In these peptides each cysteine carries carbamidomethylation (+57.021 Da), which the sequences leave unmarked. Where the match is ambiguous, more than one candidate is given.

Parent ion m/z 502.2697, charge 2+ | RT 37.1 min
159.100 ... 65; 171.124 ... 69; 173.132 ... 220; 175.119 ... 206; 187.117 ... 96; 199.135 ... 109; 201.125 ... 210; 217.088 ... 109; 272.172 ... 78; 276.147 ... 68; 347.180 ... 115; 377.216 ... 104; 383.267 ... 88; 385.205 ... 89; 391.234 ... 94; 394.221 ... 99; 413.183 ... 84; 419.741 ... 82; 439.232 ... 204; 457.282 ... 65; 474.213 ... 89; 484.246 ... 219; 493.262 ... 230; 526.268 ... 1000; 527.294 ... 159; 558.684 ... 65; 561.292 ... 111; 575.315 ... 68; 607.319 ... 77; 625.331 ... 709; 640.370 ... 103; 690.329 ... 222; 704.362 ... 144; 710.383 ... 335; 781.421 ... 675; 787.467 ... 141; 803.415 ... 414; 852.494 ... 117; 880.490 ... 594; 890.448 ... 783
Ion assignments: 561.292 y5 | 690.329 y6 +E | 803.415 y7 +L | 890.448 y8 +S | 201.125 b2 +IS | 710.383 b7-18 | 173.132 a2 | 493.262 p-18(2+)
Interpretation: ISLEDVAEK
Confidence: very strong
Runners-up: none close
Mods: none; Calculated mass: 1002.5233 Da; Precursor mass error: +1.5 ppm; Share of listed intensity explained: 30%; Backbone bonds with an ion: 4 of 8; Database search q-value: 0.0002; Protein's organism: Toxoplasma gondii; Precursor neutral mass: 1002.525 Da; Residues whose order the peaks leave open: D5-K9

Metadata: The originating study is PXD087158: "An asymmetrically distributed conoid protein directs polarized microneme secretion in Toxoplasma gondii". The sample analysed here came from Toxoplasma gondii ME49. Conditions of this sample: extract: streptavidin enrichment of biotinylated proteins, in-gel tryptic digest. Peptides were produced with trypsin as the protease.